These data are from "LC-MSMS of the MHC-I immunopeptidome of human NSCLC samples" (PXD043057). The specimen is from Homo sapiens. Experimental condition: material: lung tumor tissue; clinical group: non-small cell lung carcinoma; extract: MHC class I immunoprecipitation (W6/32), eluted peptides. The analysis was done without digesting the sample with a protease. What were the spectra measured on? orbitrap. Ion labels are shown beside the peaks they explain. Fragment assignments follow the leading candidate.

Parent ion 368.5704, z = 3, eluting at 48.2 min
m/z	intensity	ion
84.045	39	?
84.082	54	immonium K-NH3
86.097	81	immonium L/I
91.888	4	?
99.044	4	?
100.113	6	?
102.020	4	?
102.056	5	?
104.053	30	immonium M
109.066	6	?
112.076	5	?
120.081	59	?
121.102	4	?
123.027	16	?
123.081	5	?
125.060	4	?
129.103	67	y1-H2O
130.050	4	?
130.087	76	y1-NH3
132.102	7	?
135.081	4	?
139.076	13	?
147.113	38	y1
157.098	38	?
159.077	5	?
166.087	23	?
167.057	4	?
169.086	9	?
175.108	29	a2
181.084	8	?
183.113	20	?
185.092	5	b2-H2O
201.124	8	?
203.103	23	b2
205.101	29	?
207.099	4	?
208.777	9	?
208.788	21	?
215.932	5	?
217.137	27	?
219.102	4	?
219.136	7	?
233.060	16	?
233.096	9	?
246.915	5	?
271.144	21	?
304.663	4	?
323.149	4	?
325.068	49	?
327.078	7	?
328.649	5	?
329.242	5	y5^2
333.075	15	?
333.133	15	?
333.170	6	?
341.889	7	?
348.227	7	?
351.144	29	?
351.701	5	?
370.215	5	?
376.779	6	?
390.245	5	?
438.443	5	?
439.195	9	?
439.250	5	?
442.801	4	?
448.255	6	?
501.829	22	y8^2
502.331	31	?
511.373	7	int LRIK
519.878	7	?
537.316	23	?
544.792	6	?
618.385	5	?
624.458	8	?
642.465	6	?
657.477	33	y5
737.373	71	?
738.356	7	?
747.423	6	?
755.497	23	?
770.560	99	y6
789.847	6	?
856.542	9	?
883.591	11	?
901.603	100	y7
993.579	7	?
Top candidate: TTMLLRIKK, confident, 99%
Chemical formula: C49H94N14O12S | Error: -0.2 ppm | Cleavages seen: 5 of 8 | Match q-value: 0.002 | Precursor neutral mass: 1102.689 Da | Order not fixed by the main ion series: L5-K8